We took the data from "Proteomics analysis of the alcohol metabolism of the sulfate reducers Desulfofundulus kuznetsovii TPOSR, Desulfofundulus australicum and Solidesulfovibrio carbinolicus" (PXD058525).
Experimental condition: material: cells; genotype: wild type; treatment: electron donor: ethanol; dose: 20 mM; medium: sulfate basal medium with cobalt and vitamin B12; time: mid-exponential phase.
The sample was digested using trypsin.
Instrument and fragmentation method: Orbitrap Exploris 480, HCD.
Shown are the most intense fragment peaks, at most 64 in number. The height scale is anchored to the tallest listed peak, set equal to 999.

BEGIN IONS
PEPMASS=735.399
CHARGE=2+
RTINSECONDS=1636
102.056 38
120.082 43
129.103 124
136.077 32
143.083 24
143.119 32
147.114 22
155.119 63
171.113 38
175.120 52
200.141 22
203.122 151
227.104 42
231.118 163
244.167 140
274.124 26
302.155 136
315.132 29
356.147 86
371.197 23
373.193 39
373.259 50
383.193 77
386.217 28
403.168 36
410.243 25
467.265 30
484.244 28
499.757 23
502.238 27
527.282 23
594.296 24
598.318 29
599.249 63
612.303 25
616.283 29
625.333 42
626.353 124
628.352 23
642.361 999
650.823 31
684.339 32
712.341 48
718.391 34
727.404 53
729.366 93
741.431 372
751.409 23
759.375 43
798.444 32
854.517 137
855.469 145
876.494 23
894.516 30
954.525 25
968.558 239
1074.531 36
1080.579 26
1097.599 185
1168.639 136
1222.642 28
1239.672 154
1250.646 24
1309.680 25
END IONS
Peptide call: VMAAENLVPGDVVR
Confidence: 0.99
Lower-ranked matches: none
Molecular formula: C63H108N18O20S; Bonds covered: 9 of 13; From protein: Carbonate dehydratase (C3Y92_15405, A0A4P6HMV4); Precursor neutral mass: 1468.783 Da; Residues whose order the peaks leave open: V1-M2, P9-D11
Peak assignments: 102.056 (Imm-E), 143.083 (int AA), 175.120 (y1), 203.122 (a2), 231.118 (b2), 274.124 (int MAA), 302.155 (b3), 315.132 (int AEN), 371.197 (int GDVV), 373.193 (b4), 373.259 (y3), 403.168 (int MAAE), 502.238 (b5), 599.249 (b6-NH3), 616.283 (b6), 625.333 (y6-NH3), 642.361 (y6), 712.341 (b7-NH3), 729.366 (b7), 741.431 (y7), 854.517 (y8), 968.558 (y9), 1080.579 (y10-NH3), 1097.599 (y10), 1168.639 (y11), 1222.642 (y12-NH3), 1239.672 (y12)